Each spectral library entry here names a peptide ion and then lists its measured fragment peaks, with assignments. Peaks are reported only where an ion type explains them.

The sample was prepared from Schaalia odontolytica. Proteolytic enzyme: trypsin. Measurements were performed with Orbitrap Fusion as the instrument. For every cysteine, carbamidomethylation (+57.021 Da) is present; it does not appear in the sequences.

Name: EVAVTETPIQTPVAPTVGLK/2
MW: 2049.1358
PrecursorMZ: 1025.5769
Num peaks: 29
201.123 3 a2
229.117 3 b2
282.145 5 b3-18
300.155 13 b3
317.218 4 y3
332.145 3 int TET
339.202 3 int PIQ
371.229 3 a4
399.223 5 b4
401.202 4 int AVTE
440.247 4 int TPIQ
482.260 6 b5-18
500.270 4 b5
611.303 5 b6-18
614.387 25 y6
629.312 4 b6
712.345 7 b7-18
730.361 7 b7
881.545 44 y9
982.591 22 y10
1093.629 6 y11-17
1110.650 11 y11
1223.731 4 y12
1302.771 6 y13-18
1320.787 100 y13
1421.833 27 y14
1550.872 4 y15
1633.908 3 y16-18
1651.931 12 y16
Est. probability: 0.99

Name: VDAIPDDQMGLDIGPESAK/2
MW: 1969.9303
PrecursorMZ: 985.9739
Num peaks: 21
215.102 11 b2
286.139 37 b3
328.113 2 int PDD
371.229 9 a4
399.224 3 b4
456.172 4 int PDDQ
531.280 4 y5
588.299 13 y6
701.384 13 y7
816.410 10 y8
843.411 3 y16^2+
929.498 2 y9
1117.557 10 y11
1227.616 3 y12-18
1228.584 3 y12-17
1245.602 3 y12
1360.646 3 y13
1475.675 4 y14
1554.716 3 y15-18
1555.705 7 y15-17
1572.716 100 y15
Est. probability: 0.99

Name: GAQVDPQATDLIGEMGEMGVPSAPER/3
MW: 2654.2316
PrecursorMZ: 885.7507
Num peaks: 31
175.119 2 y1
257.124 7 b3
318.111 3 int GEM
343.162 2 int QVD
356.190 3 b4
384.186 2 y3-17
401.212 8 y3
471.218 4 b5
472.255 2 y4
513.227 3 int PQATD
559.287 4 y5
638.323 2 y6-18
639.310 3 y6-17
656.335 100 y6
696.329 3 b7
755.400 10 y7
767.368 5 b8
812.426 33 y8
868.411 3 b9
925.461 2 y9-18
943.464 15 y9
983.449 3 b10
1072.500 5 y10
1096.524 8 b11
1129.535 10 y11
1191.600 3 b12-18
1209.602 9 b12
1242.570 2 y12-18
1260.570 5 y12
1395.672 6 b14
1446.625 7 y14
Est. probability: 0.99